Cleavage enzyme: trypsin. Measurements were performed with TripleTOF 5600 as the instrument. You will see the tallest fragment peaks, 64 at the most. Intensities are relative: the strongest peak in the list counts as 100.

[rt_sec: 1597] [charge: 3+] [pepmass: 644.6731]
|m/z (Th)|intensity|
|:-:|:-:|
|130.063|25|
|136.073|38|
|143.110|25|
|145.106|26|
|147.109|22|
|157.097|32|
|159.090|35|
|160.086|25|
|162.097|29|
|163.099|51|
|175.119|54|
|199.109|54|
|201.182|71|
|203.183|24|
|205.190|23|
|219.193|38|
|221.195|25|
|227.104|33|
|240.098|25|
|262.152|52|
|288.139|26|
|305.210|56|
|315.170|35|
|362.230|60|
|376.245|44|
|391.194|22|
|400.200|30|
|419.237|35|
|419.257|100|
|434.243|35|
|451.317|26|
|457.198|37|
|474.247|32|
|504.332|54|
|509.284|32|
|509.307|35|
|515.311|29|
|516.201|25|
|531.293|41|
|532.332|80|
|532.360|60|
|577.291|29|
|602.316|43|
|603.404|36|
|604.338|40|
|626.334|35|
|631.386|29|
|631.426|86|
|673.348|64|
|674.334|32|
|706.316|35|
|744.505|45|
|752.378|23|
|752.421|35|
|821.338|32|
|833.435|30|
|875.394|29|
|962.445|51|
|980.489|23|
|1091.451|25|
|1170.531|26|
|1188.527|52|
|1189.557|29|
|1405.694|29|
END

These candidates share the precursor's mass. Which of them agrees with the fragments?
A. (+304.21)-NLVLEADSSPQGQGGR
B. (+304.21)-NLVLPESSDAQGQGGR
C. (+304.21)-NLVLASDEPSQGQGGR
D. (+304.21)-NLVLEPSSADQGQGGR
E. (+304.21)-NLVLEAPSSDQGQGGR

Pick B, (+304.21)-NLVLPESSDAQGQGGR.

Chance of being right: 99%
Peaks accounted for: 175.119 (y1), 474.247 (y5), 673.348 (y7), 875.394 (y9), 962.445 (y10), 1091.451 (y11), 1188.527 (y12), 419.257 (b1), 532.332 (b2), 744.505 (b4), 400.200 (y4-NH3), 1170.531 (y12-H2O), 515.311 (b2-NH3), 603.404 (a3)